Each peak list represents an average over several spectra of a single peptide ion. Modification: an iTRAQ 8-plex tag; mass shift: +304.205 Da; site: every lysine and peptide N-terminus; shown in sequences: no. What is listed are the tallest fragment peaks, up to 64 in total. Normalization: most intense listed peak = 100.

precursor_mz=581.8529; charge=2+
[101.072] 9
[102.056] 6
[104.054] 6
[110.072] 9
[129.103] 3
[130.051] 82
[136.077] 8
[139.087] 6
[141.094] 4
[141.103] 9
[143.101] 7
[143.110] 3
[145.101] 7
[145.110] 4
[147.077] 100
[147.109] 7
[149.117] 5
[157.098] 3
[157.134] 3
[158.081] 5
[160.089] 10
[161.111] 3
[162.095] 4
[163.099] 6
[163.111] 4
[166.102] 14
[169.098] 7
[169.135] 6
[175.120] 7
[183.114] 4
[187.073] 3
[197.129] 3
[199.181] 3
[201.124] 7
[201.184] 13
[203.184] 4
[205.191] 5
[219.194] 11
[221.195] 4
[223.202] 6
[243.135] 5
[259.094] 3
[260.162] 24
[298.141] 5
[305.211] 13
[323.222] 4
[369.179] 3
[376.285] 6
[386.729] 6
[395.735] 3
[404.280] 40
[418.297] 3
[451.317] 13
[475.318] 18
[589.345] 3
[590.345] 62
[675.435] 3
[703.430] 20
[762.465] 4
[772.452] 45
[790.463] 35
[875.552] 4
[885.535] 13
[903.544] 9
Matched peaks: y1 +Q = 147.077 | y2 +L = 260.162 | b1 +V = 404.280 | b2 +A = 475.318 | b3 +D = 590.345 | b4 +I = 703.430 | b5 +S = 790.463 | b6 +L = 903.544 | y1-NH3 = 130.051 | y2-NH3 = 243.135 | b5-H2O = 772.452 | b6-H2O = 885.535 | a1 = 376.285 | a4 = 675.435 | a5 = 762.465 | a6 = 875.552 | internal IS-H2O = 183.114 | internal AD = 187.073 | internal IS = 201.124 | immonium Q = 101.072 | whole tag = 305.211
Best candidate: VADISLLQ [0.99]
Modified residues: only the fixed ones
Explained intensity: 67%
Species: Escherichia coli

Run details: Organism: Escherichia coli. These are HCD spectra.